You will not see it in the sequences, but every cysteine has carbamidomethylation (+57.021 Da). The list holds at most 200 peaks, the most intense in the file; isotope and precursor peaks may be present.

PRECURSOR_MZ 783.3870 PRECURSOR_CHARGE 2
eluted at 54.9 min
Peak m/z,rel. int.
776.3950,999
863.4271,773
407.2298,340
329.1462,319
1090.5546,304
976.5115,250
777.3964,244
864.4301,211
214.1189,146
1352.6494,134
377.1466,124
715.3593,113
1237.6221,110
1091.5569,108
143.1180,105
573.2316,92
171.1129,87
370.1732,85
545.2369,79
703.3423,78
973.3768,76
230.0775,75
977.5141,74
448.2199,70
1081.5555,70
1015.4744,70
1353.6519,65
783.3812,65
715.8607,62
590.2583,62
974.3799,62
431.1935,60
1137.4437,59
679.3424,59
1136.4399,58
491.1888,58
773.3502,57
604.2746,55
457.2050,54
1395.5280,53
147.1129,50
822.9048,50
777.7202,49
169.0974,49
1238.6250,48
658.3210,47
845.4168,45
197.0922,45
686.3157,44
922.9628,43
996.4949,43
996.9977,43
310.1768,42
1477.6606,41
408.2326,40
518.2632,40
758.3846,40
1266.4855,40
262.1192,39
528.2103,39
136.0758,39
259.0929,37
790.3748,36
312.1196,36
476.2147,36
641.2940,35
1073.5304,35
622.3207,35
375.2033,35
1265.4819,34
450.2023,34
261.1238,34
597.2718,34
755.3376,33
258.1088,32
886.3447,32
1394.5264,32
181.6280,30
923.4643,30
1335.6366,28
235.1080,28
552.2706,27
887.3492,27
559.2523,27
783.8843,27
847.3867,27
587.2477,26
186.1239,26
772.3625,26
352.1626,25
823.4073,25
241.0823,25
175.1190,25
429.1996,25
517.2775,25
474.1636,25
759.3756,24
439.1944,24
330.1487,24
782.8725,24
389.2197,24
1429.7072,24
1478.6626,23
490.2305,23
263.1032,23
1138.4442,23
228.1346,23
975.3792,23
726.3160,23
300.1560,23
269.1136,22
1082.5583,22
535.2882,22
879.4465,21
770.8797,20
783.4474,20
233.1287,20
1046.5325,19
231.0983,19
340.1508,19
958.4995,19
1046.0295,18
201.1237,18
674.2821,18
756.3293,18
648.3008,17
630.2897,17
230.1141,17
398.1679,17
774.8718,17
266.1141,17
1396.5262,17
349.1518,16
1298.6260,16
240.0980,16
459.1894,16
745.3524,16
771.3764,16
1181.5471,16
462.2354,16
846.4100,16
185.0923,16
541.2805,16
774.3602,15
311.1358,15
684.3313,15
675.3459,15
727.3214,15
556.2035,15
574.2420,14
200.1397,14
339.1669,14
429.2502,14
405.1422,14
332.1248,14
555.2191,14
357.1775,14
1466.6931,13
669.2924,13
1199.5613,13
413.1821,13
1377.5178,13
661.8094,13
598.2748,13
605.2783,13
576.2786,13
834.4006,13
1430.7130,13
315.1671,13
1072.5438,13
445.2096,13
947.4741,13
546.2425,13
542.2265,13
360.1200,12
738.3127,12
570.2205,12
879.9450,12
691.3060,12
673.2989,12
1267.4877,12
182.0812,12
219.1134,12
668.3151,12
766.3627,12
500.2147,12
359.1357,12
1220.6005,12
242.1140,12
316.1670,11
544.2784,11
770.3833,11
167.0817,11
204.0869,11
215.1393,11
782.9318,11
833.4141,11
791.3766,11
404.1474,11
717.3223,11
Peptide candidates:
1. VNDFNLSPGSQPYK (near certain)
Chemical formula: C70H104N18O23
Calculated mass: 1564.7522 Da
Mass error: +4.6 ppm
Intensity explained: 65%
Bond coverage: 13 of 13
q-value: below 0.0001
Observed mass: 1564.759 Da
Annotation: 147.1129 y1, 310.1768 y2, 407.2298 y3, 535.2882 y4, 622.3207 y5, 679.3424 y6, 776.3950 y7, 863.4271 y8, 976.5115 y9, 1090.5546 y10, 1237.6221 y11, 1352.6494 y12, 1466.6931 y13, 214.1189 b2, 329.1462 b3, 476.2147 b4, 590.2583 b5, 703.3423 b6, 790.3748 b7, 389.2197 y3-H2O, 517.2775 y4-H2O, 518.2632 y4-NH3, 758.3846 y7-H2O, 759.3756 y7-NH3, 845.4168 y8-H2O, 958.4995 y9-H2O, 1072.5438 y10-H2O, 1073.5304 y10-NH3, 1220.6005 y11-NH3, 668.3151 y12-NH3 2+, 197.0922 b2-NH3, 311.1358 b3-H2O, 312.1196 b3-NH3, 459.1894 b4-NH3, 573.2316 b5-NH3, 686.3157 b6-NH3, 772.3625 b7-H2O, 773.3502 b7-NH3, 186.1239 a2, 448.2199 a4, 675.3459 a6, 774.8718 p-NH3 2+, 783.3812 p 2+, 167.0817 internal-SP-H2O, 185.0923 internal-SP, 200.1397 internal-NL-CO, 201.1237 internal-LS, 228.1346 internal-NL, 230.0775 internal-ND, 233.1287 internal-PY-CO, 235.1080 internal-DF-CO, 242.1140 internal-SPG, 261.1238 internal-PY, 262.1192 internal-FN, 263.1032 internal-DF, 315.1671 internal-NLS, 370.1732 internal-PGSQ, 375.2033 internal-FNL, 377.1466 internal-NDF, 462.2354 internal-FNLS, 490.2305 internal-DFNL, 491.1888 internal-NDFN, 630.2897 internal-PGSQPY, 136.0758 Y immonium, 330.1487 b3 13C, 408.2326 y3 13C, 774.3602 b7-NH3 13C, 777.3964 y7 13C, 783.8843 p 2+ 13C, 791.3766 b7 13C, 864.4301 y8 13C, 977.5141 y9 13C, 1091.5569 y10 13C, 1238.6250 y11 13C, 1353.6519 y12 13C

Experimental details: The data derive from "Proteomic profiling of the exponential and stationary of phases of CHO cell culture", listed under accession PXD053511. The material is from Cricetulus griseus. A non-antibody-producing CHO-K1GS cell line was grown in shake flasks to compare the proteome of exponential and stationary growth phases. Cells were harvested at 96 h (exponential, n = 4 flasks) and at 168 h (stationary, n = 4 flasks) after seeding. Sample conditions: strain: CHO-K1GS (non-antibody producing); material: cell pellet; medium: CD FortiCHO with 4 mM L-glutamine; treatment: cycloheximide before harvest; dose: 100 µg/ml for 5 min; time: 96 h (exponential phase). Proteolysis was carried out with trypsin. Acquisition: HCD on Orbitrap Eclipse.